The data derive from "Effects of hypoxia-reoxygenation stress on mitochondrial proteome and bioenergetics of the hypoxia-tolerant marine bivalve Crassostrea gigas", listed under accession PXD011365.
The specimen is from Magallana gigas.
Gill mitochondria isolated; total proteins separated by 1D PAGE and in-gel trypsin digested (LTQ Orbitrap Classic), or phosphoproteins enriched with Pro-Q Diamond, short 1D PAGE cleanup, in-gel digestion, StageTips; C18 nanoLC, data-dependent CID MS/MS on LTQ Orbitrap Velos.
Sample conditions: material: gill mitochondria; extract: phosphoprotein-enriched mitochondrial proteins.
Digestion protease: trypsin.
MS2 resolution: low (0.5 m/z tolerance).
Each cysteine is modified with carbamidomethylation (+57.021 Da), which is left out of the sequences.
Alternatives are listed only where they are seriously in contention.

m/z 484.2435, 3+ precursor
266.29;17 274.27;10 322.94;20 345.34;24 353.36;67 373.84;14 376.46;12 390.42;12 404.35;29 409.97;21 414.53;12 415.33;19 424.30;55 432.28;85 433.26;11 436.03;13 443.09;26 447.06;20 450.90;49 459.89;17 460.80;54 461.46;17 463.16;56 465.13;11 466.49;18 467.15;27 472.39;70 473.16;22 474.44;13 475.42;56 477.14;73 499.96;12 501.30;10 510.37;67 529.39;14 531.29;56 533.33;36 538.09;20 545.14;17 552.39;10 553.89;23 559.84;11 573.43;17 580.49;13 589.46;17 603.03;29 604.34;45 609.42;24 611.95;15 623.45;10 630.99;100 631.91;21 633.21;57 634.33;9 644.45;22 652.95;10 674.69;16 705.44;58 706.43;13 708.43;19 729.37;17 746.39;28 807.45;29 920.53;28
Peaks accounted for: 404.35: y4, 533.33: y5, 604.34: y6, 705.44: y7, 353.36: y7 2+, 409.97: y8 2+, 611.95: y12 2+, 633.21: b6, 746.39: b7, 373.84: b7 2+, 424.30: b8 2+, 459.89: b9 2+, 559.84: b11 2+, 609.42: b12 2+, 652.95: b13 2+, 450.90: b9-H2O 2+, 634.33: b6 13C, 706.43: y7 13C
Sequence: NNFEGAITAEAVSK, probability 99%
Formula: C62H99N17O23
Calculated mass: 1449.7100 Da
Share of listed intensity explained: 31%
Bonds covered: 9 of 13
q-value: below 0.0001
Neutral mass: 1449.709 Da